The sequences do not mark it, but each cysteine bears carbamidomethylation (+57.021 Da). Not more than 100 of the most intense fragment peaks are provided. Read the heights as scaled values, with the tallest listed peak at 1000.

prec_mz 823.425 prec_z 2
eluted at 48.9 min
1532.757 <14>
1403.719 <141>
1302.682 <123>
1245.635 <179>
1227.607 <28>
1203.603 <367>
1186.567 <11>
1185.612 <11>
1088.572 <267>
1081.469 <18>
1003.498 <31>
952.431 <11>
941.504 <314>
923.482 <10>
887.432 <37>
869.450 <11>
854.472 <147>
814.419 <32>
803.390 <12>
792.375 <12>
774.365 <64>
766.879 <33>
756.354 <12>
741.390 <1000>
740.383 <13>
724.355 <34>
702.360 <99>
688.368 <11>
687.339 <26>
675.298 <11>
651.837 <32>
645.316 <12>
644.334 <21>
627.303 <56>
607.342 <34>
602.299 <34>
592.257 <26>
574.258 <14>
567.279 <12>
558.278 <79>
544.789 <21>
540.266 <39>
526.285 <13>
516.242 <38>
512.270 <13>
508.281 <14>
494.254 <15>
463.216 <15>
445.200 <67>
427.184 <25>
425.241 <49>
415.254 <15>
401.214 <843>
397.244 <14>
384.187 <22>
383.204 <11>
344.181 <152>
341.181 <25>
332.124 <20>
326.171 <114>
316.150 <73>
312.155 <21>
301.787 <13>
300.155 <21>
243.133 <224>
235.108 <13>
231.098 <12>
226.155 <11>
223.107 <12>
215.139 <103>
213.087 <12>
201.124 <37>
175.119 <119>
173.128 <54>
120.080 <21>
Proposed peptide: IETVDFSIPKDPER
Confidence: near certain, 99%
Mods: none; Elemental formula: C73H116N18O25; Calculated monoisotopic mass: 1644.8359 Da; Bond coverage: 12 of 13; Protein: D-xylose 1-dehydrogenase (NADP(+), D-xylono-1,5-lactone-forming) (SMACR_02411, A0A8S8ZI70); Protein positions: 309-322; Organism: Sordaria macrospora; Observed mass: 1644.835 Da
Labelled peaks: immonium F 120.080, TV-CO internal 173.128, y1 175.119, TV internal 201.124, DP internal 213.087, a2 215.139, PK internal 226.155, ET internal 231.098, FS internal 235.108, b2 243.133, TVD internal 316.150, b3-H2O 326.171, PKD internal 341.181, b3 344.181, y3-H2O 383.204, y3-NH3 384.187, y3 401.214, b4-H2O 425.241, TVDF internal 463.216, y4 516.242, b5-H2O 540.266, y9²⁺ 544.789, b5 558.278, PKDPE internal 567.279, y10²⁺ 602.299, y5-NH3 627.303, y5 644.334, y11²⁺ 651.837, b6-H2O 687.339, y12²⁺ 702.360, y6-NH3 724.355, y6 741.390, y13²⁺ 766.879, b7-H2O 774.365, b7 792.375, p-H2O²⁺ 814.419, y7 854.472, y8 941.504, y9 1088.572, y10-NH3 1186.567, y10 1203.603, b11 1245.635, y12 1403.719, y13 1532.757

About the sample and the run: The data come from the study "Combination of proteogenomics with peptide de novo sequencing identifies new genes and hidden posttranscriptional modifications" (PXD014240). The sample originates from Sordaria macrospora. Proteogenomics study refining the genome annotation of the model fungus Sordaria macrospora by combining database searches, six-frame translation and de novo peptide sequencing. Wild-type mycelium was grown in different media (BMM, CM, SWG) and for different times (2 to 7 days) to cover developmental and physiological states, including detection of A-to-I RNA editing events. Sample details: strain: R19027 (wild type); genotype: wild type; genome: PRJNA391581; material: mycelium; time: 7 days; medium: BMM liquid medium; method: trypsin digestion, pH 8. Digestion of the proteins employed trypsin.